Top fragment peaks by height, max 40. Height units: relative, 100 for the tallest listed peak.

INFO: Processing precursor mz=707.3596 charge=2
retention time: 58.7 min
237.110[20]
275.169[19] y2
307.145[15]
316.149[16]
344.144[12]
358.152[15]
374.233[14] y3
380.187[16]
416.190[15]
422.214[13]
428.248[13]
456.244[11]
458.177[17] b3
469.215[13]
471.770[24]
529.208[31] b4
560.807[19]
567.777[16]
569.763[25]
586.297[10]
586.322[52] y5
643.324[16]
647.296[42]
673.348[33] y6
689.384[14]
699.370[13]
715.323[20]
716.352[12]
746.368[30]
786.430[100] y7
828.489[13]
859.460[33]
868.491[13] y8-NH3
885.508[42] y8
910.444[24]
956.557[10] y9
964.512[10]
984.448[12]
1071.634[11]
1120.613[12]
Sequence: MYYAVLSPDVQK (0.99)
PTMs: none; Calculated mass: 1412.7010 Da; Error: +2.6 ppm; Intensity explained: 39%; Organism: Flavobacterium johnsoniae; Observed mass: 1412.705 Da

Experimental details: Taxonomy: Flavobacterium johnsoniae. Sample conditions: medium: CYE medium. The digestion used trypsin. Measurements were performed with timsTOF Pro as the instrument.